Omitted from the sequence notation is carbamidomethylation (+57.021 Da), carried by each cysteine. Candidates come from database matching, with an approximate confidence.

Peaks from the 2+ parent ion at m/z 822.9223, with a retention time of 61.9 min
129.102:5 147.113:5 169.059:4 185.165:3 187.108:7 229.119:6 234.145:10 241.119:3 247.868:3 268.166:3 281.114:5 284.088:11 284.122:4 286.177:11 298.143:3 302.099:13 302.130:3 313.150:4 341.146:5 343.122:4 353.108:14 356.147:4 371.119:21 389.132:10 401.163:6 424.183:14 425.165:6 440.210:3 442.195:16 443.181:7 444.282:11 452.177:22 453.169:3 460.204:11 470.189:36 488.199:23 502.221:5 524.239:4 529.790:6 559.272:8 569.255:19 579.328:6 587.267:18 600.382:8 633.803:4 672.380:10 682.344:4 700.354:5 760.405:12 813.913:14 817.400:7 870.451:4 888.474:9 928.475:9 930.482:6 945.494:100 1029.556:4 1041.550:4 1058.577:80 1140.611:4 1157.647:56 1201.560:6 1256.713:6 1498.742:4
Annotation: 147.113 = y1, 234.145 = y2, 444.282 = y4, 600.382 = y5, 760.405 = y6, 888.474 = y7, 945.494 = y8, 1058.577 = y9, 529.790 = y9^2+, 1157.647 = y10, 579.328 = y10^2+, 1256.713 = y11, 672.380 = y12^2+, 302.099 = b3, 389.132 = b4, 488.199 = b5, 587.267 = b6, 700.354 = b7, 1201.560 = b11, 1498.742 = b14, 129.102 = y1-H2O, 870.451 = y7-H2O, 928.475 = y8-NH3, 1041.550 = y9-NH3, 1140.611 = y10-NH3, 169.059 = b2-H2O, 284.088 = b3-H2O, 371.119 = b4-H2O, 470.189 = b5-H2O, 569.255 = b6-H2O, 682.344 = b7-H2O, 460.204 = a5, 559.272 = a6, 813.913 = precursor-H2O^2+, 187.108 = int(SV), 268.166 = int(SVV-H2O), 286.177 = int(SVV), 502.221 = int(GQCR)
Leading candidate: EGDSVVIGQCRPLSK (prob. 0.99)
PTMs: only the fixed ones
Calculated monoisotopic mass: 1643.8301 Da
Precursor error: -0.0 ppm
Matched intensity: 78%
Bond coverage: 11 of 14
Protein: Small ribosomal subunit protein uS17 N-terminal domain-containing protein (CHLRE_12g514500v5, A8JHC3)
Observed mass: 1643.830 Da

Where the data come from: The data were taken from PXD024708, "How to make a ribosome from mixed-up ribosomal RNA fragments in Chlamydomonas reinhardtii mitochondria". The sample material stems from Chlamydomonas reinhardtii. The sample was digested using trypsin. Run on Q Exactive.